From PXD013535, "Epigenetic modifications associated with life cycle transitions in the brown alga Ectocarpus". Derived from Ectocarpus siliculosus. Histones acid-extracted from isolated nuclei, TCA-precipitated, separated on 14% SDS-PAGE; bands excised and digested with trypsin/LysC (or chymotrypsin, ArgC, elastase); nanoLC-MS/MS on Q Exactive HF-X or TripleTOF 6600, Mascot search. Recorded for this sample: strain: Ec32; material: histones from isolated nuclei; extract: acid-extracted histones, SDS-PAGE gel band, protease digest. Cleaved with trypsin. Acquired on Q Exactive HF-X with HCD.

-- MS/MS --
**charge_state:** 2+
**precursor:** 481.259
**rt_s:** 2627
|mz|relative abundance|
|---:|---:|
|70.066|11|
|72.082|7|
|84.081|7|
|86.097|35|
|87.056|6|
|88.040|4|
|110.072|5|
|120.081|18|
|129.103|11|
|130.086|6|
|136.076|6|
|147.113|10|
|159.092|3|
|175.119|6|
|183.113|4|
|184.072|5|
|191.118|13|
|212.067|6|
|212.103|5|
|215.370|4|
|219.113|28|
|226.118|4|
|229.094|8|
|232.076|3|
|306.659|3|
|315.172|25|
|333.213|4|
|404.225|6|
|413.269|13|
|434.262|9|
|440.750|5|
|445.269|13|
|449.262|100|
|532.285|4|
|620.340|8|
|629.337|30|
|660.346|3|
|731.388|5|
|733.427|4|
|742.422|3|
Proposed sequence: NNLWTSVK
Estimated probability: 99%
Alternative assignments: n/a
PTMs: none
Molecular formula: C43H68N12O13
Theoretical neutral mass: 960.5029 Da
Intensity explained: 27%
Bonds covered: 5 of 7
Protein: Uncharacterized protein (Esi_0073_0139, D7G6E5)
Residues: 246-253
Protein's organism: Ectocarpus siliculosus
Order not shown by the fragments: S6-V7
What each peak is:
- 72.082: V immonium
- 84.081: K-NH3 immonium
- 86.097: L/I immonium
- 87.056: a1
- 129.103: y1-H2O
- 130.086: y1-NH3
- 147.113: y1
- 159.092: W immonium
- 212.067: b2-NH3
- 229.094: b2
- 333.213: y3
- 434.262: y4
- 620.340: y5
- 733.427: y6